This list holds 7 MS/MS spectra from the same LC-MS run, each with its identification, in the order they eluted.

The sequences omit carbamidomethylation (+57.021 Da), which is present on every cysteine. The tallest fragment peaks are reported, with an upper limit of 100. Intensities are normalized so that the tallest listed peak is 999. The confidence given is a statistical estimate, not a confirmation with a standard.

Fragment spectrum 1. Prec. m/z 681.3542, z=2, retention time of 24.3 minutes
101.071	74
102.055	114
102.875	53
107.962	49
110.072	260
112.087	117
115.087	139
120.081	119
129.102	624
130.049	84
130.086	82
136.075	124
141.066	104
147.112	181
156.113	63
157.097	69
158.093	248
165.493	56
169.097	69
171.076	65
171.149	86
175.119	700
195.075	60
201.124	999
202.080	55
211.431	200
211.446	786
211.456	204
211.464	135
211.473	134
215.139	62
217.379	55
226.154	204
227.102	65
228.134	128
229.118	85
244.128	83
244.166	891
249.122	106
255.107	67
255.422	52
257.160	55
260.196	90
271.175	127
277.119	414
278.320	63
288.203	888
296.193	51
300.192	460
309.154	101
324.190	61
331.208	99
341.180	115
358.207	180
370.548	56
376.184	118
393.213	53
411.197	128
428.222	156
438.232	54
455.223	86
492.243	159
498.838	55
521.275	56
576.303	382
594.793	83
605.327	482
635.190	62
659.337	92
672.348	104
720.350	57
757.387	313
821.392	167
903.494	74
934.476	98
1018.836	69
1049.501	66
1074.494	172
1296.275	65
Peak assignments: 102.055 is immonium E, 112.087 is immonium R-NH3, 129.102 is a2+, 157.097 is b2+, 158.093 is y1-NH3+, 175.119 is y1+, 271.175 is y2-NH3+, 288.203 is y2+, 411.197 is y7++, 428.222 is b4+, 594.793 is y10-NH3++, 605.327 is y5+, 672.348 is prec-H2O++, 720.350 is y6+, 757.387 is b7+, 821.392 is y7+, 934.476 is y8+, 1049.501 is y9+, 1074.494 is b10+
Top hit: VGRDITDSTELR (confidence 0.99)
Theoretical neutral mass: 1360.6947 Da; Share of listed intensity explained: 34%; Cleavages seen: 8 of 11; Neutral mass: 1360.694 Da

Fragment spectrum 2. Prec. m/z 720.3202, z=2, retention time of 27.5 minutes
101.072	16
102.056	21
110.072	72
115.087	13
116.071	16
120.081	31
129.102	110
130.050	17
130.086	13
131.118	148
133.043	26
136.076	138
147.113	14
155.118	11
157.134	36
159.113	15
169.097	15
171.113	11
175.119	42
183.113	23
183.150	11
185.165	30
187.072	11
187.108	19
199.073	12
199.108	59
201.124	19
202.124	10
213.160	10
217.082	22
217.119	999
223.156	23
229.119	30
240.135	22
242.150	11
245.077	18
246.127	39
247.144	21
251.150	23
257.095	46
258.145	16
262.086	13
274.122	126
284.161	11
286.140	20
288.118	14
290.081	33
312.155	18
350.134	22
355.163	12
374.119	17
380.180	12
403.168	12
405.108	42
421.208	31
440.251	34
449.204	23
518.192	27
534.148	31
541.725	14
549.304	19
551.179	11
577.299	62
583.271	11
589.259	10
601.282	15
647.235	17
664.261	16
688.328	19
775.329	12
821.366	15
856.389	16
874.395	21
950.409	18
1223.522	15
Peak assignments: 102.056 is y1-H2O+, 133.043 is immonium C(cam), 136.076 is immonium Y, 187.072 is int EG, 199.108 is y2-H2O+, 201.124 is int VE-CO, 217.082 is int ED-CO, 217.119 is y2+, 229.119 is int VE, 240.135 is int EK-H2O, 245.077 is int ED, 246.127 is a2+, 258.145 is int EK, 262.086 is int CE-CO, 274.122 is b2+, 286.140 is int VEG, 290.081 is int CE, 350.134 is int EGY, 374.119 is int EDE, 380.180 is y3+, 403.168 is b3+, 405.108 is int CED, 449.204 is int VEGY, 518.192 is b4+, 534.148 is int CEDE, 647.235 is b5+, 775.329 is b6+, 856.389 is b7-H2O+, 874.395 is b7+, 1223.522 is b10+
Top hit: LCEDEKVEGYPT (confidence 0.99)
Theoretical neutral mass: 1438.6286 Da; Share of listed intensity explained: 62%; Cleavages seen: 8 of 11; Neutral mass: 1438.626 Da

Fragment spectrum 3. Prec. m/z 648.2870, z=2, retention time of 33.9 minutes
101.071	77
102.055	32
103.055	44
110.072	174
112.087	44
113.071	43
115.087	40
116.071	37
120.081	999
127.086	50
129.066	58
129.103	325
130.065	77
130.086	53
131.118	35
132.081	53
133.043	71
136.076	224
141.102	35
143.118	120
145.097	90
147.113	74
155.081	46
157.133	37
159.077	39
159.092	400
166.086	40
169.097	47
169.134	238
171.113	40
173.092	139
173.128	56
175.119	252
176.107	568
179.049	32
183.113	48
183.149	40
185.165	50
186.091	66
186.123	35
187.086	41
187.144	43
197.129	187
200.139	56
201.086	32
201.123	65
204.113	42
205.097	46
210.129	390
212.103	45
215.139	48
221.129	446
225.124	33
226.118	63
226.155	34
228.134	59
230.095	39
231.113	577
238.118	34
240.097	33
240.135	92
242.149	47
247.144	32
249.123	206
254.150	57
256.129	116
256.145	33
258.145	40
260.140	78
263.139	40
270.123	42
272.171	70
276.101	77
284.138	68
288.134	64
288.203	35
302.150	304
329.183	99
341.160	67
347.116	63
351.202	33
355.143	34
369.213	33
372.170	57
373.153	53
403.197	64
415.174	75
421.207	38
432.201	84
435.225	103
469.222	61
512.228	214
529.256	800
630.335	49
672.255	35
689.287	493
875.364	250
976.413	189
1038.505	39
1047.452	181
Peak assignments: 112.087 is immonium R-NH3, 120.081 is immonium F, 133.043 is immonium C(cam), 145.097 is int TA-CO, 155.081 is int TA-H2O, 159.092 is immonium W, 173.092 is int TA, 175.119 is y1+, 221.129 is a2+, 231.113 is b2-H2O+, 249.123 is b2+, 260.140 is int TW-CO, 270.123 is int TW-H2O, 288.134 is int TW, 302.150 is b3-H2O+, 347.116 is int WC, 355.143 is int CPP, 403.197 is b4-H2O+, 415.174 is y3-NH3+, 421.207 is b4+, 432.201 is y3+, 512.228 is y4-NH3+, 529.256 is y4+, 672.255 is y5-NH3+, 689.287 is y5+, 875.364 is y6+, 976.413 is y7+, 1047.452 is y8+
Top hit: FTATWCPPCR (confidence 0.99)
Theoretical neutral mass: 1294.5587 Da; Share of listed intensity explained: 53%; Cleavages seen: 7 of 9; Neutral mass: 1294.559 Da

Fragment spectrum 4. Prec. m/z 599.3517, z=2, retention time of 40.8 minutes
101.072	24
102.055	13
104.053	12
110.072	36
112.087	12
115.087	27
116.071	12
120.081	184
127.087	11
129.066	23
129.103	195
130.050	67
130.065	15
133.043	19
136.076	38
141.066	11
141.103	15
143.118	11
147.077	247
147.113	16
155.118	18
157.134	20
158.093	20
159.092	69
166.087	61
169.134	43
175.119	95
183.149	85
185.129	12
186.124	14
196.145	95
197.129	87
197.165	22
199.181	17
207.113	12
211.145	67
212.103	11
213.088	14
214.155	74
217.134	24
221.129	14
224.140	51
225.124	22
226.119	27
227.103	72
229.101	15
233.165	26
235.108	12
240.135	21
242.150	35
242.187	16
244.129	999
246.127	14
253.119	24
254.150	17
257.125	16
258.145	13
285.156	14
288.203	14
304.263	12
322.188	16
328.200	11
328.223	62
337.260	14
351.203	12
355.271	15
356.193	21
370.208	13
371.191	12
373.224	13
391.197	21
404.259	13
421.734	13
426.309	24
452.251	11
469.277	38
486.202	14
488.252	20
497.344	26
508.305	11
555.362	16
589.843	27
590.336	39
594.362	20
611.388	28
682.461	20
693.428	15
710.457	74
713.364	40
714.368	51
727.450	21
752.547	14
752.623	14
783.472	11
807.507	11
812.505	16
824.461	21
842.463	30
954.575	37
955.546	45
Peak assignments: 101.072 is immonium Q, 120.081 is immonium F, 129.066 is y1-H2O+, 130.050 is y1-NH3+, 147.077 is y1+, 157.134 is int LA-CO, 169.134 is int VP-CO, 185.129 is int LA, 197.129 is int VP, 226.119 is y2-H2O+, 227.103 is y2-NH3+, 242.187 is b2+, 244.129 is y2+, 257.125 is int AAN, 285.156 is int ANV, 337.260 is b3-H2O+, 355.271 is b3+, 356.193 is int AANV, 370.208 is int LAAN, 391.197 is y3+, 404.259 is b8++, 426.309 is b4+, 469.277 is b9-NH3++, 488.252 is y4+, 497.344 is b5+, 594.362 is b6-NH3+, 611.388 is b6+, 682.461 is a7+, 693.428 is b7-NH3+, 710.457 is b7+, 807.507 is b8+, 954.575 is b9+
Top hit: KLLAANVPFPQ (confidence 0.99)
Theoretical neutral mass: 1196.6917 Da; Share of listed intensity explained: 54%; Cleavages seen: 9 of 10; Neutral mass: 1196.689 Da

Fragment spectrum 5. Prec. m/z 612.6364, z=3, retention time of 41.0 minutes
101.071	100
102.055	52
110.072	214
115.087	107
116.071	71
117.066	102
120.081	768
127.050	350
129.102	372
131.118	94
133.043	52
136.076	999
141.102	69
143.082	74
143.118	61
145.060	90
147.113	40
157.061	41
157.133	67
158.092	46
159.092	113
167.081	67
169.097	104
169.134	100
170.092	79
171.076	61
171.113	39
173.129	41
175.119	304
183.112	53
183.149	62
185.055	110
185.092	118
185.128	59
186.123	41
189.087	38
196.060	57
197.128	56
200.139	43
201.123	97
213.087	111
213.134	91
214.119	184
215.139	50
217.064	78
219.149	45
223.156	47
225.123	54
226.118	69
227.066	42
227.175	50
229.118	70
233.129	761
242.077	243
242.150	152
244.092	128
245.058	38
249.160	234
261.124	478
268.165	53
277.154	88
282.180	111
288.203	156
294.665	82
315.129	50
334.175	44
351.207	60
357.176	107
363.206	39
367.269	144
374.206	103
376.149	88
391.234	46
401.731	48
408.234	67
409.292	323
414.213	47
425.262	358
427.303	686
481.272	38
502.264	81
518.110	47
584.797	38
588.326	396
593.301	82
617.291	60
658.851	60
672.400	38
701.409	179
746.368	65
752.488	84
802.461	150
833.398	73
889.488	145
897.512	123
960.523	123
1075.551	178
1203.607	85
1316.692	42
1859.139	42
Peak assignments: 101.071 is immonium Q, 110.072 is immonium H, 117.066 is a2+, 127.050 is b2-H2O+, 136.076 is immonium Y, 145.060 is b2+, 158.092 is y1-NH3+, 175.119 is y1+, 213.134 is y3++, 242.077 is b3-H2O+, 288.203 is y2+, 294.665 is y4++, 315.129 is int QDA, 351.207 is y5++, 357.176 is int LQD, 374.206 is int PYL, 376.149 is int DPY, 401.731 is y6++, 408.234 is y3-NH3+, 414.213 is int LYH, 425.262 is y3+, 502.264 is int PYLQ, 588.326 is y4+, 593.301 is y10-H2O++, 617.291 is int PYLQD, 658.851 is y11++, 701.409 is y5+, 802.461 is y6+, 889.488 is y7+, 960.523 is y8+, 1075.551 is y9+, 1203.607 is y10+, 1316.692 is y11+
Top hit: GSDPYLQDASTLYHIR (confidence 0.99)
Theoretical neutral mass: 1834.8850 Da; Share of listed intensity explained: 40%; Cleavages seen: 12 of 15; Neutral mass: 1834.887 Da

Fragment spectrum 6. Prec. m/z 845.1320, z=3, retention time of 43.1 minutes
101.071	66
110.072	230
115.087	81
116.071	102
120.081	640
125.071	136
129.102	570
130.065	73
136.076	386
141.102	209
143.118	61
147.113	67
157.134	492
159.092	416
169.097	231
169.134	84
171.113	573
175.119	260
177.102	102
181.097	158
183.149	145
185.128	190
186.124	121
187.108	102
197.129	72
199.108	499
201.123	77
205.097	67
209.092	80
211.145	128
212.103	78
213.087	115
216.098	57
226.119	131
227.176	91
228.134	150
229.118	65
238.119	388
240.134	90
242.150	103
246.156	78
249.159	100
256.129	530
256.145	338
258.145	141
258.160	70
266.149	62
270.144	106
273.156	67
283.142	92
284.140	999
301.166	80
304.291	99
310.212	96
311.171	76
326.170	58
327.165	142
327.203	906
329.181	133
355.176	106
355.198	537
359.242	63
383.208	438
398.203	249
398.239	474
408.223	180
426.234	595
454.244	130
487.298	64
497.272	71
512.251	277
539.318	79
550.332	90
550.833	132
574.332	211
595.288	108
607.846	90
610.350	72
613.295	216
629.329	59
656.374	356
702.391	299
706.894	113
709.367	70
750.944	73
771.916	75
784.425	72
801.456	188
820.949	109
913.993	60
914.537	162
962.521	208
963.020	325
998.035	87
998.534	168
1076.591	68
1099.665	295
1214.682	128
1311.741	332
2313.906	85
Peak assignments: 101.071 is immonium Q, 157.134 is a2+, 159.092 is immonium W, 175.119 is y1+, 185.128 is b2+, 216.098 is int SGA, 228.134 is int GVA, 238.119 is int PTG-H2O, 240.134 is int TGV-H2O, 242.150 is int GAI, 246.156 is y2+, 256.129 is int PTG, 258.145 is int TGV, 270.144 is int APT, 327.165 is int APTG, 329.181 is int TGVA, 355.176 is int APW, 355.198 is int PTGV, 359.242 is y3+, 383.208 is int PWV, 398.203 is int PN(+0.98)GK, 426.234 is int PTGVA, 454.244 is int VAPW, 487.298 is y5+, 512.251 is int PWVE, 539.318 is b6+, 550.332 is y11++, 574.332 is y6+, 607.846 is y12++, 610.350 is b7+, 613.295 is int PWVET, 656.374 is y13++, 702.391 is y7+, 706.894 is y14++, 784.425 is y8-NH3+, 801.456 is y8+, 820.949 is y16++, 913.993 is y17++, 914.537 is y9+, 962.521 is y18++, 963.020 is y18++ iso1, 998.035 is y19++, 998.534 is y19++ iso1, 1099.665 is y11+, 1214.682 is y12+, 1311.741 is y13+
Top hit: IAPTGVAPWVETPN(+0.98)GKLVQSGAIAR (confidence 0.99)
Theoretical neutral mass: 2532.3700 Da; Share of listed intensity explained: 49%; Cleavages seen: 17 of 24; Neutral mass: 2532.374 Da

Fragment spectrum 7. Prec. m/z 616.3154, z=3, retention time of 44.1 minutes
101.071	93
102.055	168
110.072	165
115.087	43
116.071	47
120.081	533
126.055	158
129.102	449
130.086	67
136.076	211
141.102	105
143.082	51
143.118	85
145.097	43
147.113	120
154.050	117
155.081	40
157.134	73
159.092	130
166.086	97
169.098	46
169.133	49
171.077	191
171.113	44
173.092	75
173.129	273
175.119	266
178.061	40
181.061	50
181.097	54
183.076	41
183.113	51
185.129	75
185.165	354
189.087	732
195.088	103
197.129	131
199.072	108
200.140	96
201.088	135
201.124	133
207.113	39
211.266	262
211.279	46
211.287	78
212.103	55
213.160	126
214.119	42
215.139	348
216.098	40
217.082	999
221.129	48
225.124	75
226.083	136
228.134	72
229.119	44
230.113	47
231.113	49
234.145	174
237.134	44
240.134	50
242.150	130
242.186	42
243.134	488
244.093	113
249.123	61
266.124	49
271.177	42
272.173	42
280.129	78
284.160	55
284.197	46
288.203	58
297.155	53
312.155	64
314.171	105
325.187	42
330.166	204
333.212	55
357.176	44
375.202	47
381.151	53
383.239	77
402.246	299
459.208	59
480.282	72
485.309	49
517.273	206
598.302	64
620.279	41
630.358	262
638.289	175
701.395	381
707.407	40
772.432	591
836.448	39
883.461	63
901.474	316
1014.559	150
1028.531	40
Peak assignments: 102.055 is immonium E, 110.072 is immonium H, 120.081 is immonium F, 129.102 is y1-H2O+, 130.086 is y1-NH3+, 147.113 is y1+, 195.088 is b2+, 234.145 is y2+, 266.124 is b3+, 333.212 is y3+, 381.151 is b4+, 480.282 is y4+, 620.279 is b7-H2O+, 638.289 is b7+, 707.407 is y6+, 836.448 is y7+
Top hit: GHADLSGISTAENLFVSK with an M+1 precursor (confidence 0.90)
Theoretical neutral mass: 1844.9268 Da; Share of listed intensity explained: 17%; Cleavages seen: 10 of 17; Neutral mass: 1845.924 Da (M+1 peak)

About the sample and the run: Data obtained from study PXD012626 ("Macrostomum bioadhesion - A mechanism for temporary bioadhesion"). organism=Macrostomum lignano. The study identifies the proteins behind temporary adhesion in the flatworm Macrostomum lignano. Adhesive footprints from intact and tail-amputated worms, deglycosylated tail tissue, and lectin PNA pull-downs with blocked-lectin controls were analysed by LC-MS/MS after digestion with different proteases. Recorded for this sample: strain: DV1. Digest: trypsin. Spectra were recorded on Q Exactive using HCD fragmentation.